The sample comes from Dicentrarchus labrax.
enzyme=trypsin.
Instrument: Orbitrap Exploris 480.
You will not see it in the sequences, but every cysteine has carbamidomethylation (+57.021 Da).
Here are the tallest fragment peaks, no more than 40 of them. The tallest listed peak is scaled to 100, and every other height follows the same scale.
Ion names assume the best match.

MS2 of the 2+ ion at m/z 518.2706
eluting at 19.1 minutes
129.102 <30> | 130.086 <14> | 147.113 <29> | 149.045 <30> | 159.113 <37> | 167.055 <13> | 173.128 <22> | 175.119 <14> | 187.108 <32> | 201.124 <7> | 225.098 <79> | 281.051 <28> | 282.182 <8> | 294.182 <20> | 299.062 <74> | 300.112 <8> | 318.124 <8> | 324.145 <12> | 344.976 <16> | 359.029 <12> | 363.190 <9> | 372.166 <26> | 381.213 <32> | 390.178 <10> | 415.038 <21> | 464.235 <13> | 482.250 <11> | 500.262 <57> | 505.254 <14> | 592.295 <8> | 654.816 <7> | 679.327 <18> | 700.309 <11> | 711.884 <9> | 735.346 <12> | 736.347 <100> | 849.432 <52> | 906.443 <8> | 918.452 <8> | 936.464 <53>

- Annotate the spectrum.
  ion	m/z
y1-18	129.102
y1-17	130.086
y1	147.113
a2	159.113
b2	187.108
b3-18	282.182
y3	363.190
y4	464.235
y5	592.295
y6	679.327
y7	736.347
y8	849.432
y9-18	918.452
y9	936.464

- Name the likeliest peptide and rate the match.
  VSLGSQTSEK (high, 99%)